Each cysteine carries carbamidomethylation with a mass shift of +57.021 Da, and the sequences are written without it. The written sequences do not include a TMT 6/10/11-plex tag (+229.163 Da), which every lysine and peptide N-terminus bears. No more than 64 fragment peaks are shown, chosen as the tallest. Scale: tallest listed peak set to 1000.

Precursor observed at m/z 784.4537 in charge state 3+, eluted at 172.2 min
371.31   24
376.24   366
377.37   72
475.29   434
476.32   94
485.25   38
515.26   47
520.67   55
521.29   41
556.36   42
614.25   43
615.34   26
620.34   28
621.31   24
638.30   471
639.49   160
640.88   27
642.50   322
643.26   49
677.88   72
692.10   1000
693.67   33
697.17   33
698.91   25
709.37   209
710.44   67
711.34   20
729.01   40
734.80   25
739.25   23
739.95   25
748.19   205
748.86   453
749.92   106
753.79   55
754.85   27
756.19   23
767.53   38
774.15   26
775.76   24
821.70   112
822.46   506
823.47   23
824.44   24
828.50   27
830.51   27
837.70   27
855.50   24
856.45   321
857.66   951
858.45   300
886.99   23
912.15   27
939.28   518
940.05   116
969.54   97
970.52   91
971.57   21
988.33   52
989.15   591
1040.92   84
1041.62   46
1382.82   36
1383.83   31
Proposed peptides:
* GDLPPIFAADGVIFAYVK, probability 99%
Chemical formula: C108[13C]8H177N21[15N]2O28 | Calculated monoisotopic mass: 2350.3343 Da | Share of listed intensity explained: 64% | Measured neutral mass: 2350.339 Da | Residues whose order the peaks leave open: G1-L3, P4-A9, D10-G11, V12-I13, F14-A15
Marked peaks:
- y1, 376.24
- y2, 475.29
- y3, 638.30
- y5, 856.45
- b3, 515.26
- b9++, 556.36
- b11++, 642.50
- b13++, 748.86
- b15++, 857.66
- b16++, 939.28
- y3-H2O, 620.34
- y11++ or b12++, 692.10
- y4 or b5, 709.37
- y13++ or b14++, 821.70
- y6 or b7, 969.54
- y1 M+1, 377.37
- y2 M+1, 476.32
- y3 M+1, 639.49

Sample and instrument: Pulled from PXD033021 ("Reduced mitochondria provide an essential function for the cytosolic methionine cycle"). Species: Paratrimastix pyriformis. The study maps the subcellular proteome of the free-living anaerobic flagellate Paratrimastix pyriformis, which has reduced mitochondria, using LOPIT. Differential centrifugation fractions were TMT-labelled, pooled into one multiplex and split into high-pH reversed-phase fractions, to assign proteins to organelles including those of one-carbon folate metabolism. Experimental condition: material: cells; tmt channels: differential centrifugation subcellular fractions (LOPIT). Enzyme: trypsin. Instrument: Orbitrap Fusion, CID. The fragment scans are low resolution (about ±0.5 m/z).